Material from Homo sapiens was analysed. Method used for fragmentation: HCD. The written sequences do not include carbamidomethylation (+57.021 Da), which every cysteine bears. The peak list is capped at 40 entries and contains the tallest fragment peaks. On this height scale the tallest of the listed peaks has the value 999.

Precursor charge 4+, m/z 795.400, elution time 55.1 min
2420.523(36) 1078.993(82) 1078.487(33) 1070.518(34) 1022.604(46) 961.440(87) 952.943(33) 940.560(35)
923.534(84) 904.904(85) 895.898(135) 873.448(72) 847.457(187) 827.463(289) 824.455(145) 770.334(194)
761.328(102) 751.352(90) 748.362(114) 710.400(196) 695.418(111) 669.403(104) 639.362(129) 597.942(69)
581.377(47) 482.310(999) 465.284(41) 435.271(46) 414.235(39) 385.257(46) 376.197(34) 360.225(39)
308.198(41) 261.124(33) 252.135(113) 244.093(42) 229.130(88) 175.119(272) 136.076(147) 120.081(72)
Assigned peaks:
136.076 imm. Y
175.119 y1
244.093 internal EN
308.198 internal PPL
385.257 y3
465.284 y4-NH3
482.310 y4
581.377 y5
695.418 y6
761.328 b14-H2O++
770.334 b14++
824.455 y7
895.898 b17-H2O++
904.904 b17++
923.534 y8
952.943 b18-NH3++
961.440 b18++
1022.604 y9
1078.487 b20++
1078.993 b20++ iso1
Likeliest peptide: EDSAHKPQSLDTDDPATLYAVVENVPPLR isolated at M+1
Match confidence: high
Calculated mass: 3176.5626 Da
Matched intensity: 60%
Protein match: Tumor necrosis factor receptor superfamily member 1A (TNFRSF1A, P19438)
Species: Homo sapiens